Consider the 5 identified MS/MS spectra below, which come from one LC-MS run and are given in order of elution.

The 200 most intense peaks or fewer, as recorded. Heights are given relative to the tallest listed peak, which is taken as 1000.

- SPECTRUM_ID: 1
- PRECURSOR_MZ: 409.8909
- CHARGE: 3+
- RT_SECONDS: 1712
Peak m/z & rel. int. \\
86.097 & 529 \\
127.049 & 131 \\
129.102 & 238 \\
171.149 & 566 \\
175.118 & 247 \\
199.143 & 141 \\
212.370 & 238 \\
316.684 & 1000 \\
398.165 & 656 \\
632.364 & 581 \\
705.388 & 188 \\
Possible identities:
1. VVPGQDPGFRR: fairly confident, 90%
Order taken from the database: P3-D6, P7-R10
Fragment matches:
- a2, 171.149
- y1, 175.118
- b2, 199.143
- y5^2, 316.684
- int PGQD, 398.165
- y5, 632.364

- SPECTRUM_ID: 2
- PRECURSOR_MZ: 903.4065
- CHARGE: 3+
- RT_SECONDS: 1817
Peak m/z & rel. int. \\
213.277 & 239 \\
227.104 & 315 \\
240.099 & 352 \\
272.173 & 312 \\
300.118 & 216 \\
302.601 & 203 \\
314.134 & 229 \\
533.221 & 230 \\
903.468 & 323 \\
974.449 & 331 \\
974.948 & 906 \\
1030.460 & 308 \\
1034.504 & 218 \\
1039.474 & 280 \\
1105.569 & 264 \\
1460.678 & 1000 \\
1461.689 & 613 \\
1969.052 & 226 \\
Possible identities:
1. TSEQSVEPESSSPEEASSEETTKPR: fairly confident, 90%
Order taken from the database: T1-S5, V6-E7, P8-S12, P13-E15, S17-K23, P24-R25
Fragment matches:
- int EP, 227.104
- y2, 272.173
- b3-H2O, 300.118
- int PES, 314.134
- b5, 533.221
- y18^2, 974.449
- y19-NH3^2, 1030.460
- y9, 1034.504
- y10, 1105.569
- y13, 1460.678
- y13+i, 1461.689

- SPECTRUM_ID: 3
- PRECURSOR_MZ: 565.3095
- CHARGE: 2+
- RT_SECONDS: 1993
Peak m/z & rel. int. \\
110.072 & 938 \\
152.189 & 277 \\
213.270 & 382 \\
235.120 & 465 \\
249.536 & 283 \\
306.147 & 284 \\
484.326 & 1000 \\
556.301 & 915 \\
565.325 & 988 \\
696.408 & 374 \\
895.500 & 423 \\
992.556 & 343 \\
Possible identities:
1. HPGAAPDVPLR: fairly confident, 90%
Order taken from the database: G3-A5, P6-D7, V8-R11
Fragment matches:
- imm H, 110.072
- b2, 235.120
- y4, 484.326
- p-H2O^2, 556.301
- y6, 696.408
- y9, 895.500
- y10, 992.556

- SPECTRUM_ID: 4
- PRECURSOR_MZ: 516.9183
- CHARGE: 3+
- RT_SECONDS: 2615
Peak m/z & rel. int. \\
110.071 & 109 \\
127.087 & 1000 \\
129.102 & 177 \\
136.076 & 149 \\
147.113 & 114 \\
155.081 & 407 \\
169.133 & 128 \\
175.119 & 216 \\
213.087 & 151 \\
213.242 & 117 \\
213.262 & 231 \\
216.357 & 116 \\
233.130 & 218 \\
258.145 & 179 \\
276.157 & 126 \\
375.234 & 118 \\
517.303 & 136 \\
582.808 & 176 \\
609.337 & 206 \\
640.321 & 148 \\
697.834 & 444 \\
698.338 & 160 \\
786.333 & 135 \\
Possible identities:
1. GPDDGRVQDAYSLR: fairly confident, 90%
Source protein: Histidine ammonia-lyase (hutH, A0AAJ6ANP9); Order taken from the database: G1-P2, G5-D9, A10-Y11, S12-L13
Fragment matches:
- a2, 127.087
- imm Y, 136.076
- b2, 155.081
- y1, 175.119
- int PD, 213.087
- y3, 375.234
- y10^2, 582.808
- y5, 609.337
- y11^2, 640.321
- y12^2, 697.834
- y12^2+i, 698.338

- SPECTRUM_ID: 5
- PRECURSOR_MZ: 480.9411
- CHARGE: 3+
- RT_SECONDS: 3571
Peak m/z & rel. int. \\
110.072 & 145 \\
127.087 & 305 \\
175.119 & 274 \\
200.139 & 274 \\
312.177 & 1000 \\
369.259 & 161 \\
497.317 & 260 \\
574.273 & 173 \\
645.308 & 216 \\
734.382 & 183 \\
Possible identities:
1. RIVQVSLAFDHR: confident, 99%
Order taken from the database: R1-V3, V5-L7, F9-D10
Fragment matches:
- imm H, 110.072
- b2-NH3^2, 127.087
- y1, 175.119
- y2, 312.177
- b3, 369.259
- b4, 497.317
- y4, 574.273
- y5, 645.308

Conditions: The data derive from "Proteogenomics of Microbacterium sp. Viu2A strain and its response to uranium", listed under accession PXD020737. The sample analysed here came from Microbacterium sp. Shotgun proteomics of the bacterium Microbacterium sp. Viu2A exposed to 10 µM uranyl nitrate versus an unexposed control. Cells were sampled 30 min, 4 h and 24 h after exposure, and proteins were identified against a database derived from the strain's complete genome. Recorded for this sample: strain: Viu2A. Proteins were subjected to digestion with trypsin. The experiment used Q Exactive HF as its mass spectrometer.